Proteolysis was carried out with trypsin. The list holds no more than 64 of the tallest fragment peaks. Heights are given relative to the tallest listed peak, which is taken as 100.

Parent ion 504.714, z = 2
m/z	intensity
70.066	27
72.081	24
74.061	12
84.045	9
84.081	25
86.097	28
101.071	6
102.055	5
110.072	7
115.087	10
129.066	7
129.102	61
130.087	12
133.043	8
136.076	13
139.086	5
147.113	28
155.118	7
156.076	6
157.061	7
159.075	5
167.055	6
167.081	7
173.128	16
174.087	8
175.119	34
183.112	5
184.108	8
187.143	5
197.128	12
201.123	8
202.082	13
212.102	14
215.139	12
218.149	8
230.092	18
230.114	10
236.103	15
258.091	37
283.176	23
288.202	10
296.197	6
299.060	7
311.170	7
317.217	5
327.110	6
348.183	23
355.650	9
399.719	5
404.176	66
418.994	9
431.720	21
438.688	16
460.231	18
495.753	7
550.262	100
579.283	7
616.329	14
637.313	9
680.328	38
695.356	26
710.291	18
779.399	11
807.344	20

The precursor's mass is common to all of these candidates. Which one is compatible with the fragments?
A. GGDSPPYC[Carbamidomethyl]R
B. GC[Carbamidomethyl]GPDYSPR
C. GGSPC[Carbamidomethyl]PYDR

GGSPC[Carbamidomethyl]PYDR, choice C. A count of matched b and y ions gives 1 for A, 1 for B and 7 for C.

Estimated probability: 95%
Fragment ions: y(4)+ (550.26); y(6)++ (404.18); y(1)+ (175.12); imm(P) (70.07); y(6)+ (807.34); y(5)+ (710.29); y(7)-H2O++ (438.69); imm(Y) (136.08); b(3)+ (202.08); y(5)++ (355.65); imm(C(cam)) (133.04); a(3)+ (174.09)